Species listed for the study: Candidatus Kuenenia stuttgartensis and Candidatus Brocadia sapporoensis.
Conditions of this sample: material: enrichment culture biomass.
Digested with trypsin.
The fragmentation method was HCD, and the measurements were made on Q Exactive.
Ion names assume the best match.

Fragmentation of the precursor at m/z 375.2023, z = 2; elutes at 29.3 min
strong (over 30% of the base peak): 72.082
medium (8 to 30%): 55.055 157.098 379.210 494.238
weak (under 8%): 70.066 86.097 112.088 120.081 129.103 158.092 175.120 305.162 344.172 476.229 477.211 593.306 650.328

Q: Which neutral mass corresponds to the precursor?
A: 748.390 Da. Working: subtract the proton mass 1.00728 from the m/z, then multiply by 2.

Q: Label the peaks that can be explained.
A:
* 175.120 = y1 +R
* 379.210 = y3 +GF
* 494.238 = y4 +N[+0.9840]
* 593.306 = y5 +V
* 650.328 = y6 +G
* 157.098 = b2 +VG
* 158.092 = y1-NH3
* 305.162 = y2-NH3
* 476.229 = y4-H2O
* 477.211 = y4-NH3
* 129.103 = a2
* 72.082 = imm(V)
* 112.088 = imm(R-NH3)
* 120.081 = imm(F)

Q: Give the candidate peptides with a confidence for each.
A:
* VGVN[+0.9840]GFR (prob. 99%)

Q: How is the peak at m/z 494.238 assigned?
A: At m/z 494.238: y4, corresponding to the last 4 residues (NGFR), charge 1+.